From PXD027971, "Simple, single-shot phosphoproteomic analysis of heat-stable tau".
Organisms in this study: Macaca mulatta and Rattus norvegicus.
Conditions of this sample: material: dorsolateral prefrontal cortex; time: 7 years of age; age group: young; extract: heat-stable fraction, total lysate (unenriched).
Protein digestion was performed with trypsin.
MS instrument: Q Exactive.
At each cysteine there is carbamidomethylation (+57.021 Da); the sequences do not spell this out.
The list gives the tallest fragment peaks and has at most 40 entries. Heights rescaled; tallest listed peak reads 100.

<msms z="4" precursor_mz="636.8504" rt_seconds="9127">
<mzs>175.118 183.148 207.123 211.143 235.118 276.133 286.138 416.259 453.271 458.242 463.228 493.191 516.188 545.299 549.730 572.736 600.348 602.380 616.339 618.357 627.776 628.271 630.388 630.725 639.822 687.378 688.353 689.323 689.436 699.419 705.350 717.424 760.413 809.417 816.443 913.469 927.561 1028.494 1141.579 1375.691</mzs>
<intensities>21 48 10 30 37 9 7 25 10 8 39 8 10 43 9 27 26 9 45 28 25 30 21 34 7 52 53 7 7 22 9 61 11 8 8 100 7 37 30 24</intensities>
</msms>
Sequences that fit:
#1 KIQFTVPLLEPHLDPEAAEQIR 99%
Theoretical neutral mass: 2543.3748 Da; Explained intensity: 79%
Peak labels: 175.118: y1; 416.259: y3; 545.299: y4; 616.339: y5; 687.378: y6; 913.469: y8; 1028.494: y9; 1141.579: y10; 639.822: y11++; 1375.691: y12; 688.353: y12++; 809.417: y14++; 618.357: b5; 717.424: b6; 927.561: b8; 600.348: b5-H2O; 699.419: b6-H2O; 689.436: a6; 183.148: int(PL-CO); 207.123: int(PH-CO); 211.143: int(PL); 235.118: int(PH); 276.133: int(QF); 453.271: int(PLLE); 463.228: int(PHLD); 689.323: int(PHLDPE)